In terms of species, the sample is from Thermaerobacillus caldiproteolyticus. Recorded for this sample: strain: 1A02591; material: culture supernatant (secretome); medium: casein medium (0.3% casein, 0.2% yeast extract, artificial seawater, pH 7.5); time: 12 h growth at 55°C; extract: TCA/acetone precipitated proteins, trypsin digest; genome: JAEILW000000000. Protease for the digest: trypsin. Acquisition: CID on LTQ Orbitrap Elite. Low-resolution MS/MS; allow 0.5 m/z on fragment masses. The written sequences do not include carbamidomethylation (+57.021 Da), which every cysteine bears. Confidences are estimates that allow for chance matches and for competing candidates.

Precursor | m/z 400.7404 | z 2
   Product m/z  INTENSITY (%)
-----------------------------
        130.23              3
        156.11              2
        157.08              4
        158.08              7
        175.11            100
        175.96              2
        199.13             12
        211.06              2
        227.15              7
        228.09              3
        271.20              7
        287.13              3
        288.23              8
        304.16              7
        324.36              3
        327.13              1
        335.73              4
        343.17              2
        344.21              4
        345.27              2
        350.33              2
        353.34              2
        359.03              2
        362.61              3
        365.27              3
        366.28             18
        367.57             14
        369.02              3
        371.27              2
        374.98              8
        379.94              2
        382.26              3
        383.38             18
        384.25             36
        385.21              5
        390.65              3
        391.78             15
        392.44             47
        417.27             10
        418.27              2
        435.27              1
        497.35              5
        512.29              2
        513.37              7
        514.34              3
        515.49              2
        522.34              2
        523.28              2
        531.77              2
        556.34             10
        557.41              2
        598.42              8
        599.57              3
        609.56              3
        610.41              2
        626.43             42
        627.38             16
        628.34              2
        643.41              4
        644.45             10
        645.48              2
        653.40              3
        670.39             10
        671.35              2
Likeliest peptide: RGGLLER, very high
Chemical formula: C33H61N13O10
Calculated mass: 799.4664 Da
Precursor mass error: -0.2 ppm
Explained intensity: 55%
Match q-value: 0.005
Protein match: superoxide dismutase (HNR31_000047, A0A7W0BX79)
Protein's organism: Thermaerobacillus caldiproteolyticus
Neutral mass: 799.466 Da
Cleavage: one end was not made by the enzyme
Residues whose order the peaks leave open: none
Fragment assignments: 157.08 -> y1-18, 158.08 -> y1-17, 175.11 -> y1, 271.20 -> b3, 287.13 -> y2-17, 304.16 -> y2, 366.28 -> b4-18, 384.25 -> b4, 385.21 -> b4 iso1, 391.78 -> precursor-18^2, 417.27 -> y3, 418.27 -> y3 iso1, 497.35 -> b5, 513.37 -> y4-17, 514.34 -> y4-17 iso1, 598.42 -> a6, 626.43 -> b6, 644.45 -> y6, 645.48 -> y6 iso1